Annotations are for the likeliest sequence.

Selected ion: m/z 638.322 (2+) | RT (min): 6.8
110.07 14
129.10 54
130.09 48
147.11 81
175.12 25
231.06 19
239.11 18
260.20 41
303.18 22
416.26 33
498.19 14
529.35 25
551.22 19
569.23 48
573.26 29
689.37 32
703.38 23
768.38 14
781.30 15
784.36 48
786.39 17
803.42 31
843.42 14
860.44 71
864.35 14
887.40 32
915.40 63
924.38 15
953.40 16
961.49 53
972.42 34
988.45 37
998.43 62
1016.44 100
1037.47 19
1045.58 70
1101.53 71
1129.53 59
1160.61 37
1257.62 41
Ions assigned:
y1 +K	147.11
y2 +L	260.20
y6	703.38
y9 +SVR	1045.58
y10 +D	1160.61
b2 +DD	231.06
b5 +SVR	573.26
b7 +PN	784.36
b8 +M	915.40
b9 +T	1016.44
b10 +L	1129.53
y1-H2O	129.10
y1-NH3	130.09
b9-H2O	998.43
a8	887.40
a9	988.45
a10	1101.53
Proposed peptide: DDSVRPNMTLK
Posterior probability: 0.99
Mods: none | Molecular formula: C52H90N16O19S | Calculated mass: 1274.6289 Da | Matched intensity: 59% | Precursor neutral mass: 1274.629 Da

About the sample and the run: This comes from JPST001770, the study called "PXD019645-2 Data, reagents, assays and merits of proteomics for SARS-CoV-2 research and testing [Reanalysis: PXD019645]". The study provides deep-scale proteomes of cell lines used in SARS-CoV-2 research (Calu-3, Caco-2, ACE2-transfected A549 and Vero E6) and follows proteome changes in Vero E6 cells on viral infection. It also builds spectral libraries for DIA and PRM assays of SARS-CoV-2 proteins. The protease used was trypsin. Run on Orbitrap Fusion Lumos.